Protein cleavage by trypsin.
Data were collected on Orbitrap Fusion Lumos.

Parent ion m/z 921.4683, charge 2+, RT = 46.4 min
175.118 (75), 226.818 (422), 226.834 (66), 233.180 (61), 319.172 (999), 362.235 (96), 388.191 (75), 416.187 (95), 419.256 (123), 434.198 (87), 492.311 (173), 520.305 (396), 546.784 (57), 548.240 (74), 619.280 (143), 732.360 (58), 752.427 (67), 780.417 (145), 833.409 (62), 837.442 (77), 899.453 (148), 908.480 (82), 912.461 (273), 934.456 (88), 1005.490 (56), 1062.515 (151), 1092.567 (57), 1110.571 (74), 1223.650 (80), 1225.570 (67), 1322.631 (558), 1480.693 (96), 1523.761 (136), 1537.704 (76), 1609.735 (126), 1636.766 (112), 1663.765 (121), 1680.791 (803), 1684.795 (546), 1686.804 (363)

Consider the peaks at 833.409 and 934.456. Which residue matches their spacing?
That is a gap of 101.047, so it matches threonine (T) (residue mass 101.048).

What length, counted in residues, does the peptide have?
The peptide has 17 residues.

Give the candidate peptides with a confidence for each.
{"(+304.21)-GGTPYGATTIAGGDGSR": "very strong, 99%"}

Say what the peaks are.
175.12 -> y1 | 319.17 -> y3 | 362.24 -> b1 | 416.19 -> y4-H2O | 419.26 -> b2 | 434.20 -> y4 | 492.31 -> a3 | 520.31 -> b3 | 548.24 -> y6 | 619.28 -> y7 | 732.36 -> y8 | 752.43 -> a5 | 780.42 -> b5 | 833.41 -> y9 | 837.44 -> b6 | 908.48 -> b7 | 912.46 -> precursor-H2O^2 | 934.46 -> y10 | 1005.49 -> y11 | 1062.52 -> y12 | 1092.57 -> b9-H2O | 1110.57 -> b9 | 1223.65 -> b10 | 1225.57 -> y13 | 1322.63 -> y14 | 1480.69 -> y16 | 1523.76 -> b14